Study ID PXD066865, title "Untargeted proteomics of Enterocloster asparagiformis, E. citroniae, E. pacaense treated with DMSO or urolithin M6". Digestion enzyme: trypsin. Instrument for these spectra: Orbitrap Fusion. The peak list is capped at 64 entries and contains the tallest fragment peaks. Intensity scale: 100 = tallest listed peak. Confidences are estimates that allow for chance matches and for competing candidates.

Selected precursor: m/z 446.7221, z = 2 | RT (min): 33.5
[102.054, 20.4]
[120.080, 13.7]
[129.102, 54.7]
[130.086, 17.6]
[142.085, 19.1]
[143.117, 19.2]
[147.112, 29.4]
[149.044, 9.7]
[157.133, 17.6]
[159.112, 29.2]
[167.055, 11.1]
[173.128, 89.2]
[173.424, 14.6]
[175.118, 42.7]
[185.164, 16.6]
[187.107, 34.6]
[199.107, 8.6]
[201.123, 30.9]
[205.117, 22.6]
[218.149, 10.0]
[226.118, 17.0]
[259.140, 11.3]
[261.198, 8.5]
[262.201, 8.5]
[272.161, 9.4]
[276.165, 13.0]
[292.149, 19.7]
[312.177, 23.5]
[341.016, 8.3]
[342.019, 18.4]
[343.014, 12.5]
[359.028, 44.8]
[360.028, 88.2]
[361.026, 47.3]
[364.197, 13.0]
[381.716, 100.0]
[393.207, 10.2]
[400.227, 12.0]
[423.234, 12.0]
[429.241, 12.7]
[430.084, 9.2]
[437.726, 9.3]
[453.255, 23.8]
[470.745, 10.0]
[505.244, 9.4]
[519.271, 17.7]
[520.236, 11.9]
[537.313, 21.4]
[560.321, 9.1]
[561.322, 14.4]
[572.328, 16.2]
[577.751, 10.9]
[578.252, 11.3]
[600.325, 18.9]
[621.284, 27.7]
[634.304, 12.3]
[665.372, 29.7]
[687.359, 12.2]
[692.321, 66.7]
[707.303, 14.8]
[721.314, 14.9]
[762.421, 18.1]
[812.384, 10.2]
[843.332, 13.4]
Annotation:
* 175.118 = y(1)
* 276.165 = y(2)
* 520.236 = y(4)
* 621.284 = y(5)
* 692.321 = y(6)
* 201.123 = b(2)
* 272.161 = b(3)
* 259.140 = y(2)-NH3
* 173.128 = a(2)
* 102.054 = imm. E
Candidates, best first: {"SLATDETR": "99%"}
Mods: none
Theoretical neutral mass: 891.4298 Da
Share of listed intensity explained: 23%
Backbone bonds with an ion: 5 of 7
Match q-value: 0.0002
Observed mass: 891.430 Da
Order not fixed by the main ion series: S1-L2, D5-E6